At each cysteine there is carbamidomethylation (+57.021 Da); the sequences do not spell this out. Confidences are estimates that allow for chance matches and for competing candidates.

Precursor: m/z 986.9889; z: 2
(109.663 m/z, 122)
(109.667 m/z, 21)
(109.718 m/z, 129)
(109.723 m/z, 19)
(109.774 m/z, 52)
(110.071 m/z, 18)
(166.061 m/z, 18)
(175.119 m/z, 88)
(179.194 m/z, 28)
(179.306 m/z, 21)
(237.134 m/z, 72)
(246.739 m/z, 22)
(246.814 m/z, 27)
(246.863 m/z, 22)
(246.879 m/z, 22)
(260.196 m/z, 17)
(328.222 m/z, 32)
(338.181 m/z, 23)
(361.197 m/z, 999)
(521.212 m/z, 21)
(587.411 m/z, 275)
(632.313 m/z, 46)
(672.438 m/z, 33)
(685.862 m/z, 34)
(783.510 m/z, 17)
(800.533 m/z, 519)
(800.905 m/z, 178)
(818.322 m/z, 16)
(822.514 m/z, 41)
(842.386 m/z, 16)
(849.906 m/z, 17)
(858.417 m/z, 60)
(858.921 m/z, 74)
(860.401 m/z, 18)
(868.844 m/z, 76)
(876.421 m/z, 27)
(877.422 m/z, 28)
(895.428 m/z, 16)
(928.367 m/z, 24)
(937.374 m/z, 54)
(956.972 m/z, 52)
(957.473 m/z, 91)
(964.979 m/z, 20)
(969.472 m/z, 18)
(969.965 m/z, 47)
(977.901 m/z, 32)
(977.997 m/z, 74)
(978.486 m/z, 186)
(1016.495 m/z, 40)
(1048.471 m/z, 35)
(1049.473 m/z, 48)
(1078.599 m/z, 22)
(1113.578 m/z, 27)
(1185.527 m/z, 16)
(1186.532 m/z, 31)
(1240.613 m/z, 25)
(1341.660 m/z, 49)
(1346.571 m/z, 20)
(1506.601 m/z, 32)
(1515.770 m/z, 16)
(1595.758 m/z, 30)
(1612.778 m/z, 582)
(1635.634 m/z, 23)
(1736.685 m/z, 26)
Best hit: KEDTEKERPVEVGDWR, very strong, 99%
Theoretical neutral mass: 1971.9650 Da
Precursor mass error: -0.9 ppm
Share of listed intensity explained: 48%
Bonds covered: 8 of 15
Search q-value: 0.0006
From protein: Troponin I, slow skeletal muscle (TNNI1, P19237)
Protein's organism: Homo sapiens
Marked peaks: 175.12 [y1+]; 361.20 [y2+]; 632.31 [y5+]; 685.86 [y11++]; 800.91 [y13++]; 842.39 [b7-H2O+]; 849.91 [y14-NH3++]; 858.42 [y14++]; 858.92 [y14++ M+1]; 860.40 [b7+]; 957.47 [y8+]; 1016.50 [b8+]; 1113.58 [y9+]; 1341.66 [b11+]; 1595.76 [b14-NH3+]; 1612.78 [b14+]

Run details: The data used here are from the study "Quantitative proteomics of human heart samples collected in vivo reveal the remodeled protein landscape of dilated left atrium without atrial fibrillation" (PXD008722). Sample from Homo sapiens. The sample: material: right atrium biopsy; clinical group: mitral valve regurgitation; fraction: 2. Digested with trypsin. The spectra come from Q Exactive, and fragmentation was by HCD.